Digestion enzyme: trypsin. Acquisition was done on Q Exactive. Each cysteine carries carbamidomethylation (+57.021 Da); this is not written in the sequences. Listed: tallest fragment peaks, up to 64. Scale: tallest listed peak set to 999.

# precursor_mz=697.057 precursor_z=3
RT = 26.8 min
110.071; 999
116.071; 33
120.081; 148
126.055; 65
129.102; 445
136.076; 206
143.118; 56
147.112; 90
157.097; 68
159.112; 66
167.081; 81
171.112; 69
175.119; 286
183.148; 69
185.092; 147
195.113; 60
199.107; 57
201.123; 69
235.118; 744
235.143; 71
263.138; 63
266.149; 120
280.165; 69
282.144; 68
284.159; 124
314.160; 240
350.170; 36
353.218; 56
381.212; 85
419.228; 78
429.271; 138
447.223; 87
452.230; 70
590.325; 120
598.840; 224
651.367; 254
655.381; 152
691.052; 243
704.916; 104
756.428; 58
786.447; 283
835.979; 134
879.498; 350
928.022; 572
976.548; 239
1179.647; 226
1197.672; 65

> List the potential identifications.
* HPPSVYVLPPTREQLSLR | 99%

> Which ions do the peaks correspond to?
110.071 imm. H, 136.076 imm. Y, 157.097 int. PS-CO, 167.081 int. PS-H2O, 171.112 int. PT-CO, 175.119 y1+, 185.092 int. PS, 195.113 int. PP, 199.107 int. PT, 201.123 int. LS, 235.118 b2+, 235.143 int. VY-CO, 263.138 int. VY, 266.149 int. PSV-H2O, 282.144 int. PPS, 284.159 int. PSV, 314.160 b3-H2O+, 350.170 int. SVY, 381.212 int. PPSV, 447.223 int. PSVY, 590.325 y10-NH3++, 598.840 y10++, 651.367 y17+++, 655.381 y11++, 691.052 p-H2O+++, 704.916 y12++, 786.447 y13++, 835.979 y14++, 879.498 y15++, 928.022 y16++, 976.548 y17++, 1179.647 y10-NH3+